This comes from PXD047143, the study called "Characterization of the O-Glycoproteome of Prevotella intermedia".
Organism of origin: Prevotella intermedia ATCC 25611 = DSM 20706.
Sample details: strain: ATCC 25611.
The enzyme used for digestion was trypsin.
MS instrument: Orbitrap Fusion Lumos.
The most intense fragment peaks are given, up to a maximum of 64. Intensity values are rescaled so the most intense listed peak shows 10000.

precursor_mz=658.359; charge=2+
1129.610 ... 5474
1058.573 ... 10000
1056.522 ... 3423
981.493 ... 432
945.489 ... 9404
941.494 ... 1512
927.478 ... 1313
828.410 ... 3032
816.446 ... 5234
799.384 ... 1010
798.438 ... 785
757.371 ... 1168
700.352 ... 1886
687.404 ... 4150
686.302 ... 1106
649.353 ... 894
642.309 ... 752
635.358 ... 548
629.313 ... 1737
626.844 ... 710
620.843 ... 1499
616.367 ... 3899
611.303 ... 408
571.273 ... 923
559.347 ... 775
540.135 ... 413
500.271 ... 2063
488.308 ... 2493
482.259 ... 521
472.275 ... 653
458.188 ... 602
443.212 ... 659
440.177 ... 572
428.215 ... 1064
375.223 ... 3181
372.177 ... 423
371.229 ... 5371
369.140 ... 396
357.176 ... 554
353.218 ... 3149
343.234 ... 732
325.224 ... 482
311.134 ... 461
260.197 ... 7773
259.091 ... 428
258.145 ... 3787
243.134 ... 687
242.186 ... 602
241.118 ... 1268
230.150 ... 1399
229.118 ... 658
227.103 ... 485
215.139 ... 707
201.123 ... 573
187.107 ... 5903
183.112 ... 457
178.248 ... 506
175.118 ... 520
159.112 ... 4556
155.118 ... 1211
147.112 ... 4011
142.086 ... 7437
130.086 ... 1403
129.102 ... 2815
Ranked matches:
* K[+58.0055]AIEEAGAIDLK (prob. 0.75)
Observed mass: 1314.703 Da
Fragment annotation:
129.102 y(1)-H2O
130.086 y(1)-NH3
147.112 y(1)
159.112 a(1)
201.123 internal ID-CO
215.139 internal IE-CO
229.118 internal ID
230.150 a(2)
241.118 b(2)-NH3
242.186 y(2)-H2O
243.134 internal IE
258.145 b(2)
259.091 internal EE
260.197 y(2)
343.234 a(3)
353.218 b(3)-H2O
357.176 internal GAID
371.229 b(3)
372.177 internal IEE
375.223 y(3)
443.212 internal AIEE
472.275 a(4)
482.259 b(4)-H2O
488.308 y(4)
500.271 b(4)
559.347 y(5)
611.303 b(5)-H2O
616.367 y(6)
629.313 b(5)
649.353 parent-H2O++
687.404 y(7)
700.352 b(6)
757.371 b(7)
798.438 y(8)-H2O
816.446 y(8)
828.410 b(8)
927.478 y(9)-H2O
941.494 b(9)
945.489 y(9)
1056.522 b(10)
1058.573 y(10)
1129.610 y(11)